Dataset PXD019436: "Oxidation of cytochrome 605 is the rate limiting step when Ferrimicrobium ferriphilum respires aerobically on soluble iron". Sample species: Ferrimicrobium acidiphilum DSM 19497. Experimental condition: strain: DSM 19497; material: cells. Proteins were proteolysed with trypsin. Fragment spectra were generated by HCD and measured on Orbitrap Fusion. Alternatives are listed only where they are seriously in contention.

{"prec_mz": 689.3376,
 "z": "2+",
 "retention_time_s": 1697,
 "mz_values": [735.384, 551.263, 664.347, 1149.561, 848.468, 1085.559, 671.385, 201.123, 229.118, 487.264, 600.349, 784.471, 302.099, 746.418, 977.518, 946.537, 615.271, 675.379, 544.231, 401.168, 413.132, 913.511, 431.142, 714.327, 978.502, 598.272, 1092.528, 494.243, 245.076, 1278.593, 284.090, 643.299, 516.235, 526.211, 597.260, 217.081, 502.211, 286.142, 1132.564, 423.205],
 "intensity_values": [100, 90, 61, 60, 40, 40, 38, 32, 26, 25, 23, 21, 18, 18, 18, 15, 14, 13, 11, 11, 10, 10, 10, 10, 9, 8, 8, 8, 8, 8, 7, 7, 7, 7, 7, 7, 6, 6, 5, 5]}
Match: VEGDELAIGAM(ox)TR [0.99]
Modifications: oxidation on M11
Chemical formula: C56H96N16O22S
Calculated monoisotopic mass: 1376.6606 Da
Precursor error: +0.0 ppm
Explained intensity: 84%
Cleavages seen: 10 of 12
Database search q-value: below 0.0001
Taxon: Ferrimicrobium acidiphilum
Measured neutral mass: 1376.661 Da
Identified fragments: a2 (201.123) | int. DE-CO (217.081) | b2 (229.118) | int. DE (245.076) | int. EGD-H2O (284.090) | b3 (286.142) | int. EGD (302.099) | b4 (401.168) | y3 (423.205) | int. EGDE (431.142) | y5-CH4SO (487.264) | y4 (494.243) | y5 (551.263) | y6-CH4SO (600.349) | b6 (643.299) | y6 (664.347) | y7-CH4SO (671.385) | b7 (714.327) | y7 (735.384) | y8-CH4SO (784.471) | y8 (848.468) | y9-CH4SO (913.511) | y9 (977.518) | y11-CH4SO (1085.559) | y10 (1092.528) | y11 (1149.561) | y12 (1278.593)